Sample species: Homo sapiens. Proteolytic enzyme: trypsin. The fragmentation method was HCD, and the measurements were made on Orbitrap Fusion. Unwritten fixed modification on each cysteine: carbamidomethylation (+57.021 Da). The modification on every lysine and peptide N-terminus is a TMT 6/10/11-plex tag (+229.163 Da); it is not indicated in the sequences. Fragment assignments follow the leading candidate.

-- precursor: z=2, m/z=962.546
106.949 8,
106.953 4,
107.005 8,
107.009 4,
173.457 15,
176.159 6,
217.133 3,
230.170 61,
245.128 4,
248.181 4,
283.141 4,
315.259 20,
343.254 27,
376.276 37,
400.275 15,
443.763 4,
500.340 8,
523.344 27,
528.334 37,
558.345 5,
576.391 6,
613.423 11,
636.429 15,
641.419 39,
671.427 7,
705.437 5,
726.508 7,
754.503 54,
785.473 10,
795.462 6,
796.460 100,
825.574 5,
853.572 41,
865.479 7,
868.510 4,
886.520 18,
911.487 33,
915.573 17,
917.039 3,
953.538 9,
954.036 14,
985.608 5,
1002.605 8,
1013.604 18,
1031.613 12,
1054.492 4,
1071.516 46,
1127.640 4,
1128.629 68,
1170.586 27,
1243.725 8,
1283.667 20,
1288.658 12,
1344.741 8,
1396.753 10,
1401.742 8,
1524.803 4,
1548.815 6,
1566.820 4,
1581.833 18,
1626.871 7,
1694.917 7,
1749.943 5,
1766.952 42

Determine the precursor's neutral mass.
The expression (m/z − 1.00728) × 2 evaluates to 1923.077 Da.

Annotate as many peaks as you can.
796.460 -> y4+, 1128.629 -> b8+, 230.170 -> cleaved tag, 754.503 -> b5+, 1071.516 -> y6+, 853.572 -> b6+, 641.419 -> b4+, 376.276 -> y1+, 528.334 -> b3+, 911.487 -> y5+, 523.344 -> y2+, 1170.586 -> y7+, 343.254 -> b1+, 1283.667 -> y8+, 315.259 -> a1+, 1581.833 -> y11+, 1013.604 -> b7+, 400.275 -> b2+, 636.429 -> y3+, 954.036 -> p-NH3++, 1288.658 -> b9+, 613.423 -> a4+, 1396.753 -> y9+, 953.538 -> p-H2O++, 500.340 -> a3+, 1401.742 -> b10+, 726.508 -> a5+, 1548.815 -> b11+, 985.608 -> a7+, 825.574 -> a6+, 1524.803 -> y10+, 1054.492 -> y6-NH3+

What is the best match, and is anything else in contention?
IGQLLVCN[+0.9840]CIFK
Reliability: confident, 99%

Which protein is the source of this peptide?
Protein-glutamine gamma-glutamyltransferase 4 (TGM4, P49221), residues 599 to 610.

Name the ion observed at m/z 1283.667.
The m/z 1283.667 peak is y8+, meaning the last 8 residues (LVCNCIFK), charge 1+.